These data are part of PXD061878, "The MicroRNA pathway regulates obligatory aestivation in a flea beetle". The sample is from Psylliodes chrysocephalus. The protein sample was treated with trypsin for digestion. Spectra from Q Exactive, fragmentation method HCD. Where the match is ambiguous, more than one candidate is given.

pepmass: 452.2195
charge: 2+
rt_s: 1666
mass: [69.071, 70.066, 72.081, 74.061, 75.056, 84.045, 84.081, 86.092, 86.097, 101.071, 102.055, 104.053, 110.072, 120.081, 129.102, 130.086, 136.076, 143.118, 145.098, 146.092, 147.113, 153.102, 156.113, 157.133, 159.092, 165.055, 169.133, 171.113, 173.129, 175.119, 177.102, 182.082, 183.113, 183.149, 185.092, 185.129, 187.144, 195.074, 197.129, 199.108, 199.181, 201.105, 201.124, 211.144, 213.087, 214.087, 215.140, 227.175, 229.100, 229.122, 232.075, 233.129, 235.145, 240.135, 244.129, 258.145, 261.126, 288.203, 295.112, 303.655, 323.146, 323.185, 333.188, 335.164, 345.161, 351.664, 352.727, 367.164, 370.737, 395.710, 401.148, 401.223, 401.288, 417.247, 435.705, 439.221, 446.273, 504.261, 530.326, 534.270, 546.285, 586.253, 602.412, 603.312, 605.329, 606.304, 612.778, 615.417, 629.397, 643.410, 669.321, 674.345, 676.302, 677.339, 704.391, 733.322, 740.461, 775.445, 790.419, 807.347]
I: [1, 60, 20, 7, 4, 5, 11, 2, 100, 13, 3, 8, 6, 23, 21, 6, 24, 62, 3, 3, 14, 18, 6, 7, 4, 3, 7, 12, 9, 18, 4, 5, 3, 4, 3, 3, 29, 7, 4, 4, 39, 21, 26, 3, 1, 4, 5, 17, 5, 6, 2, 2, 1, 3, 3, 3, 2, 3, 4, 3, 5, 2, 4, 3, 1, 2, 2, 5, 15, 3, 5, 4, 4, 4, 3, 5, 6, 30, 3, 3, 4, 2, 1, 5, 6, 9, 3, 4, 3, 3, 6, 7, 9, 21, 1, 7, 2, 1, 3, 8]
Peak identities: 147.113 [y1 +K]; 439.221 [y3 +YE]; 586.253 [y4 +M(ox)]; 733.322 [y5 +F]; 367.164 [y5(2+)]; 171.113 [b2 +GI]; 129.102 [y1-18]; 130.086 [y1-17]; 258.145 [y2-18]; 669.321 [y5-64]; 335.164 [y5-64(2+)]; 153.102 [b2-18]; 143.118 [a2]; 84.045 [immonium E-18]; 84.081 [immonium K-17]; 86.097 [immonium L/I]; 102.055 [immonium E]; 104.053 [immonium M]; 120.081 [immonium F]; 136.076 [immonium Y]
Peptide: GIFM(ox)YEK
P(correct): 90%
Alternatives: none
Modified residues: oxidation on M4; Molecular formula: C42H62N8O12S; Monoisotopic mass: 902.4208 Da; Intensity explained: 37%; Bonds covered: 4 of 6; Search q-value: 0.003; Organism: Psylliodes chrysocephalus; Measured neutral mass: 902.424 Da; Order taken from the database: G1-I2, Y5-E6